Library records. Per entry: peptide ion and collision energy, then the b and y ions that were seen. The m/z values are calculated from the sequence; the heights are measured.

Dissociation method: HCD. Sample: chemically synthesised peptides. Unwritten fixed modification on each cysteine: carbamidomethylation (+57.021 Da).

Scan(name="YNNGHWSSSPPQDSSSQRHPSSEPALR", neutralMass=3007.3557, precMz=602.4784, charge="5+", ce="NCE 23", mz=[175.1190,228.6501,278.1135,293.6221,386.6617,392.1565,428.7298,430.1777,456.2929,473.6937,513.5939,517.2098,551.9362,565.7361,586.2368,594.6224,626.9733,659.3242,672.3675,682.8551,688.3349,717.3455,726.3711,746.3562,769.8871,808.3827,827.4006,939.9563,1033.4122], y=[4,3,30,4,6,4,31,7,9,3,15,7,5,3,12,3,54,100,4,7,23,20,10,22,7,8,12,6,8], label=["y(1)","y(4)²⁺","b(2)","b(5)²⁺","b(6)²⁺","b(3)","y(8)²⁺","b(7)²⁺","y(4)","b(8)²⁺","y(14)³⁺","b(9)²⁺","y(15)³⁺","b(10)²⁺","b(5)","y(16)³⁺","y(17)³⁺","y(18)³⁺","y(6)","y(12)²⁺","y(19)³⁺","y(20)³⁺","y(13)²⁺","y(21)³⁺","y(14)²⁺","y(22)³⁺","y(15)²⁺","y(17)²⁺","b(9)"])

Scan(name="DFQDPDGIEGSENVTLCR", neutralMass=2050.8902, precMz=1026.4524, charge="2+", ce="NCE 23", mz=[175.1190,263.1026,335.1496,391.1612,448.2337,506.1881,549.2814,603.2409,648.3497,718.2679,762.3927,773.8619,775.2893,831.3754,888.3734,891.4353,895.4047,968.9389,978.4673,1017.4160,1035.4888,1074.4375,1161.4695,1164.5314,1277.6155,1290.5121,1334.6368,1404.5551,1449.6638,1503.6234,1546.7166,1604.6711,1661.7435,1877.7858], y=[8,13,22,16,15,30,43,2,7,5,13,100,7,26,41,10,22,2,11,35,52,4,3,76,7,3,16,2,5,11,56,2,17,1], label=["y(1)","b(2)","y(2)","b(3)","y(3)","b(4)","y(4)","b(5)","y(5)","b(6)","y(6)","y(14)²⁺","b(7)","y(15)²⁺","b(8)","y(7)","y(16)²⁺","y(17)²⁺","y(8)","b(9)","y(9)","b(10)","b(11)","y(10)","y(11)","b(12)","y(12)","b(13)","y(13)","b(14)","y(14)","b(15)","y(15)","b(17)"])

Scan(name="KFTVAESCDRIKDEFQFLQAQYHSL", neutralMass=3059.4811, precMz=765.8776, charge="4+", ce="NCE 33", mz=[110.0706,132.1019,219.1339,276.1707,324.1610,356.1928,359.6796,377.2183,382.2029,423.7089,476.2867,480.2509,517.5926,519.2562,547.3239,553.7851,560.6068,597.7822,609.6296,647.3148,652.3157,654.3243,676.3665,701.3386,713.3604,718.3519,739.0333,763.3985,775.8852,781.7194,813.3834,840.4065,846.4105,862.4078,913.9407,923.4291,929.1132,959.4945,977.9700,1051.5043,1106.5629,1108.0463,1207.5941,1293.1082], y=[83,5,12,45,3,100,1,15,1,5,14,5,2,37,8,1,2,13,10,23,7,17,9,14,4,68,3,3,13,2,2,14,37,3,17,7,2,26,14,12,15,5,2,2], label=["imm(H)","y(1)","y(2)","b(2)","y(5)²⁺","y(3)","y(6)²⁺","b(3)","b(7)²⁺","y(7)²⁺","b(4)","y(8)²⁺","b(13)³⁺","y(4)","b(5)","y(9)²⁺","b(14)³⁺","b(10)²⁺","b(15)³⁺","y(5)","b(16)³⁺","b(11)²⁺","b(6)","b(17)³⁺","y(17)³⁺","y(6)","b(18)³⁺","b(7)","b(13)²⁺","b(19)³⁺","y(13)²⁺","b(14)²⁺","y(7)","y(21)³⁺","b(15)²⁺","b(8)","y(23)³⁺","y(8)","b(16)²⁺","b(17)²⁺","y(9)","b(18)²⁺","b(20)²⁺","y(21)²⁺"])

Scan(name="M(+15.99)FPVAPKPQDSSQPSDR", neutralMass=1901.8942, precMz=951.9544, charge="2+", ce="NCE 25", mz=[175.1190,295.1111,392.1638,474.2307,491.2323,562.2694,564.2813,659.3221,671.3233,689.3213,706.8419,776.3533,787.4171,804.9025,878.4366,891.3802,1116.4916,1127.5554,1244.5865,1341.6393,1412.6764,1429.6780,1511.7449,1608.7976,1728.7898], y=[21,16,6,15,14,36,2,3,16,3,14,29,5,100,5,4,34,16,2,66,18,6,3,6,4], label=["y(1)","b(2)","b(3)","y(4)","b(4)","b(5)","b(10)²⁺","b(6)","y(12)²⁺","y(6)","y(13)²⁺","y(7)","b(7)","y(15)²⁺","y(16)²⁺","y(8)","y(10)","b(10)","y(11)","y(12)","y(13)","b(13)","y(14)","y(15)","b(16)"])

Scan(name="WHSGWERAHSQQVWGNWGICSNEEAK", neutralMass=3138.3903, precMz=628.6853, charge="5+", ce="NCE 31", mz=[147.1128,218.1499,324.1455,339.1587,347.1925,411.1775,412.1882,419.1740,454.8744,475.7160,497.5606,530.5834,574.2626,590.2780,592.6099,611.6170,617.7787,649.6313,654.2879,677.3101,681.8080,711.6577,730.6649,745.8372,768.3596,795.3715,837.3407,888.4111,889.4017,916.9218,950.4247,973.9433,1007.4462,1095.4937], y=[13,15,33,2,4,4,3,29,3,4,19,8,5,13,7,14,3,16,4,41,11,3,5,37,4,54,100,9,6,15,15,23,14,6], label=["y(1)","y(2)","b(2)","y(6)²⁺","y(3)","b(3)","b(10)³⁺","y(7)²⁺","b(11)³⁺","y(8)²⁺","b(12)³⁺","b(13)³⁺","b(9)²⁺","y(5)","b(14)³⁺","b(15)³⁺","b(10)²⁺","b(16)³⁺","y(11)²⁺","y(6)","b(11)²⁺","b(17)³⁺","b(18)³⁺","b(12)²⁺","b(19)³⁺","b(13)²⁺","y(7)","b(14)²⁺","y(15)²⁺","b(15)²⁺","y(8)","b(16)²⁺","y(9)","b(18)²⁺"])

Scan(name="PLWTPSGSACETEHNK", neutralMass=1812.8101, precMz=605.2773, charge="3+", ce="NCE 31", mz=[147.1128,211.1441,397.2234,398.2146,459.1927,494.7113,498.2711,527.2573,566.7380,610.2540,628.3049,658.7804,709.3043,757.3475,802.3439,826.4094,917.3782,988.4153,1075.4473,1132.4688,1219.5007,1316.5536], y=[8,36,12,10,3,6,13,7,2,12,14,100,34,13,10,2,15,6,3,9,7,17], label=["y(1)","b(2)","b(3)","y(3)","y(7)²⁺","y(8)²⁺","b(4)","y(4)","y(10)²⁺","y(11)²⁺","y(5)","y(12)²⁺","y(13)²⁺","y(6)","y(14)²⁺","b(8)","y(7)","y(8)","y(9)","y(10)","y(11)","y(12)"])

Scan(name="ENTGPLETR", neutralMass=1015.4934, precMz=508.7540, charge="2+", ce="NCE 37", mz=[175.1190,244.0928,276.1666,308.1767,336.6874,345.1405,405.2092,518.2933,615.3461,672.3675,773.4152,887.4581], y=[19,12,69,40,3,1,44,33,100,78,47,3], label=["y(1)","b(2)","y(2)","y(5)²⁺","y(6)²⁺","b(3)","y(3)","y(4)","y(5)","y(6)","y(7)","y(8)"])

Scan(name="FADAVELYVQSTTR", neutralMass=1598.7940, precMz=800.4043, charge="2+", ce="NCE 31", mz=[175.1190,219.1128,276.1666,334.1397,405.1768,464.2463,484.2640,504.2453,592.3049,633.2878,691.3734,746.3719,854.4366,909.4352,967.5208,1096.5634,1195.6317,1266.6688,1381.6958,1452.7329], y=[5,17,3,47,23,12,1,6,19,5,32,2,62,1,48,100,33,11,16,3], label=["y(1)","b(2)","y(2)","b(3)","b(4)","y(4)","y(8)²⁺","b(5)","y(5)","b(6)","y(6)","b(7)","y(7)","b(8)","y(8)","y(9)","y(10)","y(11)","y(12)","y(13)"])